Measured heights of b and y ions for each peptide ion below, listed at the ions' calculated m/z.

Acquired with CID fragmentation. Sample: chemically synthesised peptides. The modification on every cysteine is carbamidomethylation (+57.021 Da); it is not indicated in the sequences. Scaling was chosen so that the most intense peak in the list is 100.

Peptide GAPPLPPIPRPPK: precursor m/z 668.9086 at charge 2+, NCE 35
402.758 2 y7++
436.255 8 b5
451.285 5 y8++
594.372 6 y5
595.856 3 b12++
604.879 100 y11++
640.398 3 y12++
743.445 4 b8
804.509 2 y7
901.562 22 y8
1111.699 3 y10

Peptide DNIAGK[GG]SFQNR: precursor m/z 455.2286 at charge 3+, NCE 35
230.077 32 b2
282.648 4 y4++
289.162 5 y2
326.164 8 y5++
343.161 21 b3
357.182 4 b6++
400.698 3 b7++
414.198 10 b4
417.220 60 y3
447.233 5 y6++
471.220 1 b5
474.233 3 b8++
475.744 65 y7++
511.262 100 y8++
538.262 2 b9++
564.289 6 y4
567.804 47 y9++
595.283 1 b10++
624.826 1 y10++
651.321 9 y5
713.358 2 b6
800.390 1 b7

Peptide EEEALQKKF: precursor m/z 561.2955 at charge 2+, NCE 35
166.086 6 y1
259.092 6 b2
294.181 10 y2
332.213 3 y5++
367.732 8 y6++
388.135 3 b3
414.709 12 b7++
422.276 11 y3
432.253 13 y7++
459.172 4 b4
478.756 100 b8++
496.774 12 y8++
550.335 10 y4
572.256 4 b5
663.419 11 y5
700.315 6 b6
734.456 11 y6
828.410 4 b7
863.499 9 y7
956.505 8 b8

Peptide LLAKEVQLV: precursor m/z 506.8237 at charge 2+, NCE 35
213.657 1 b4++
227.175 10 b2
231.170 7 y2
278.179 2 b5++
298.213 2 b3
327.713 1 b6++
358.221 2 y6++
359.229 5 y3
391.742 7 b7++
393.740 7 y7++
426.307 17 b4
448.284 100 b8++
450.282 14 y8++
458.297 13 y4
555.350 8 b5
587.340 2 y5
654.419 6 b6
715.435 3 y6
782.477 19 b7
786.472 23 y7
895.561 13 b8
899.556 2 y8

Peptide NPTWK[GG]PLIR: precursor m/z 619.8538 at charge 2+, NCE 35
175.119 2 y1
212.103 9 b2
249.674 1 y4++
288.203 17 y2
313.151 10 b3
370.742 12 y5++
401.287 14 y3
419.714 2 b6++
463.782 15 y6++
476.256 4 b7++
498.340 92 y4
499.230 27 b4
514.306 100 y7++
532.798 9 b8++
562.832 95 y8++
740.478 62 y5
741.368 50 b5
838.421 1 b6
926.557 47 y6
951.505 2 b7
1027.605 8 y7
1064.589 11 b8

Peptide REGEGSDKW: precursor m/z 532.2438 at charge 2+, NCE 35
205.097 13 y1
286.151 5 b2
333.192 16 y2
343.172 2 b3
430.199 6 b8++
448.219 2 y3
472.215 24 b4
592.273 7 y5
616.269 24 b6
731.295 100 b7
778.337 3 y7
859.390 58 b8

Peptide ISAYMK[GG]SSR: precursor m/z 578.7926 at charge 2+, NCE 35
175.119 4 y1
201.123 11 b2
262.151 11 y2
272.160 10 b3
296.164 2 y4++
349.183 42 y3
361.684 13 y5++
404.705 1 b6++
435.224 12 b4
443.216 26 y6++
448.221 3 b7++
478.735 100 y7++
491.737 2 b8++
522.251 85 y8++
566.264 19 b5
591.321 60 y4
722.361 74 y5
808.402 24 b6
885.425 47 y6
895.434 15 b7
956.462 44 y7
982.466 6 b8
1043.494 15 y8

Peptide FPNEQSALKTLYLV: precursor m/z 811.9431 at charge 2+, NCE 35
359.171 2 b3
460.794 3 y8++
488.214 8 b4
504.310 5 y9++
608.365 4 y5
615.330 3 b11++
616.273 17 b5
632.861 10 y11++
689.882 9 y12++
696.862 9 b12++
703.305 19 b6
736.460 22 y6
738.409 100 y13++
774.342 10 b7
849.544 10 y7
887.426 51 b8
920.582 4 y8
1007.614 9 y9
1015.521 18 b9
1135.672 4 y10
1264.715 3 y11
1378.758 3 y12